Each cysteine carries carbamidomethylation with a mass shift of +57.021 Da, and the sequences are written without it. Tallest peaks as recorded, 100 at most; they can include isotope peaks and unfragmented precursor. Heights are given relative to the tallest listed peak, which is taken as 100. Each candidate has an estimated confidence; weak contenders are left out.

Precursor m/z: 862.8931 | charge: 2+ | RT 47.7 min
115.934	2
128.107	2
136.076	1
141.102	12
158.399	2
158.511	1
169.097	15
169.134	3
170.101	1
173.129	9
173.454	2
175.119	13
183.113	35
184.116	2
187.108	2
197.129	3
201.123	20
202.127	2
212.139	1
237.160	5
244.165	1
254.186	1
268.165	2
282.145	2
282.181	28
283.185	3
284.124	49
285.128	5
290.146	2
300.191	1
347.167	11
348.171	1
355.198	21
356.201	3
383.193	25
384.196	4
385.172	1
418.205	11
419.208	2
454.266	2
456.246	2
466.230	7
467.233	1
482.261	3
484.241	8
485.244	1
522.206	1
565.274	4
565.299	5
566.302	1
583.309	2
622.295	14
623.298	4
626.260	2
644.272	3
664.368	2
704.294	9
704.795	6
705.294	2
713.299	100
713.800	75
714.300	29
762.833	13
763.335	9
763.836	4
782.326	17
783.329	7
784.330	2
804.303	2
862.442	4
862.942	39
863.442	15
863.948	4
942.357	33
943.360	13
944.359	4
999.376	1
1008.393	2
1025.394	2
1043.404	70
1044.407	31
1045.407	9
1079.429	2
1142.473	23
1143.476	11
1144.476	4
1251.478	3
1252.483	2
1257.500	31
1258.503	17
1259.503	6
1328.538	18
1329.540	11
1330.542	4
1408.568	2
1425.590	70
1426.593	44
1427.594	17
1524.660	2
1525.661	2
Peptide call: VTVPADVTCCGFAGDR 99%
Modified residues: only the fixed ones | Calculated monoisotopic mass: 1723.7658 Da | Cleavages seen: 14 of 15 | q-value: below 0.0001
Interpreted peaks: {"713.299": "y13²⁺", "713.800": "y13²⁺ iso1", "1043.404": "y9", "1425.590": "y13", "284.124": "internal PAD", "1426.593": "y13 iso1", "183.113": "b2-H2O", "942.357": "y8", "1044.407": "y9 iso1", "1257.500": "y11", "714.300": "y13²⁺ iso2", "282.181": "b3-H2O", "383.193": "internal VPAD", "1142.473": "y10", "201.123": "b2", "1328.538": "y12", "1258.503": "y11 iso1", "1427.594": "y13 iso2", "782.326": "y7", "169.097": "internal PA", "622.295": "y6", "175.119": "y1", "943.360": "y8 iso1", "762.833": "y14²⁺", "141.102": "internal PA-CO", "347.167": "y3", "1143.476": "y10 iso1", "1329.540": "y12 iso1", "418.205": "y4", "763.335": "y14²⁺ iso1", "1045.407": "y9 iso2", "173.129": "a2", "704.294": "y13-H2O²⁺", "484.241": "internal PADVT", "783.329": "y7 iso1", "704.795": "y13-H2O²⁺ iso1", "1259.503": "y11 iso2", "565.299": "b6-H2O", "285.128": "internal PAD iso1", "763.836": "y14²⁺ iso2", "565.274": "y5", "1330.542": "y12 iso2", "623.298": "y6 iso1", "944.359": "y8 iso2", "1144.476": "y10 iso2", "384.196": "internal VPAD iso1", "283.185": "b3-H2O iso1", "197.129": "internal VP", "644.272": "internal PADVTC", "169.134": "internal VP-CO", "1524.660": "y14", "184.116": "b2-H2O iso1", "1525.661": "y14 iso1", "583.309": "b6", "290.146": "y2", "664.368": "b7-H2O", "705.294": "y13-H2O²⁺ iso2", "268.165": "internal VPA", "1408.568": "y13-NH3", "202.127": "b2 iso1", "419.208": "y4 iso1", "784.330": "y7 iso2", "1025.394": "y9-H2O", "566.302": "b6-H2O iso1", "522.206": "y9²⁺", "485.244": "internal PADVT iso1", "300.191": "b3", "170.101": "internal PA iso1", "348.171": "y3 iso1"}

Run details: Organisms in this study: Sulfurospirillum multivorans and Sulfurospirillum cavolei NBRC 109482. Sample details: material: cells; extract: crude extract, short SDS gel cleanup. Digestion of the proteins employed trypsin. For these measurements the instrument was Orbitrap Fusion and fragmentation was done by HCD.